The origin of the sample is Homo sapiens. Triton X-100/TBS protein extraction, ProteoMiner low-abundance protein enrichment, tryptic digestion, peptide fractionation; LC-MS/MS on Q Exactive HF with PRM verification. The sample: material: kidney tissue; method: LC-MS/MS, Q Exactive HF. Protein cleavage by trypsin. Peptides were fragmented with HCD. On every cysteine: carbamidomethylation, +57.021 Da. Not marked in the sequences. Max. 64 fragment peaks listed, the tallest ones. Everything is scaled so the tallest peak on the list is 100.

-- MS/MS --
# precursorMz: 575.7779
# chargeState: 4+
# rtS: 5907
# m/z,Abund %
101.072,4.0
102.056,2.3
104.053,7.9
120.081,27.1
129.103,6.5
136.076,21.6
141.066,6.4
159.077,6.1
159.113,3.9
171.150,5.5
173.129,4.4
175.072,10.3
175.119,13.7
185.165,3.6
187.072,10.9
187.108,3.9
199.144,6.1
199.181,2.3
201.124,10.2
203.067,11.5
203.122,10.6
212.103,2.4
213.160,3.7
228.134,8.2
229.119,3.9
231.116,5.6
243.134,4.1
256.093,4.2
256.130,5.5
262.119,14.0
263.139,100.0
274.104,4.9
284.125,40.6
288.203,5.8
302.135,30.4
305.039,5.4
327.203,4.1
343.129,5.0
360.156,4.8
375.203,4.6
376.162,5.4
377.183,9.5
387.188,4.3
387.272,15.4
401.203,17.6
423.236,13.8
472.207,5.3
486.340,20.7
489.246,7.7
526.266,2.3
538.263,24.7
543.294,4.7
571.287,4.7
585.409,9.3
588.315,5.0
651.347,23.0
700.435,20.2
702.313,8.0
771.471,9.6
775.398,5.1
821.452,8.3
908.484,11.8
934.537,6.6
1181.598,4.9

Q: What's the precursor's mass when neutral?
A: A neutral mass of 2299.082 Da follows from (m/z − 1.00728) × 4.

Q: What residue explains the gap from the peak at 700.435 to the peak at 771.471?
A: The gap equals 71.036 and corresponds to alanine (A), which has a residue mass of 71.037.

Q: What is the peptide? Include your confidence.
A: {"GESLADSVQTMSCYADVVVLR": "very strong, 99%"}

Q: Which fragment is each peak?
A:
175.119,y1
288.203,y2
387.272,y3
486.340,y4
585.409,y5
700.435,y6
771.471,y7
934.537,y8
1181.598,y10
187.072,b2
274.104,b3
387.188,b4
256.093,b3-H2O
159.077,a2
284.125,internal DSV-H2O
302.135,internal DSV
401.203,internal ESLA
101.072,Imm-Q
102.056,Imm-E
104.053,Imm-M
136.076,Imm-Y

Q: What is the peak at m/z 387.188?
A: mz=387.188; ion=b4; description=the first 4 residues (GESL), charge 1+

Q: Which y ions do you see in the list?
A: y1, y2, y3, y4, y5, y6, y7, y8 and y10.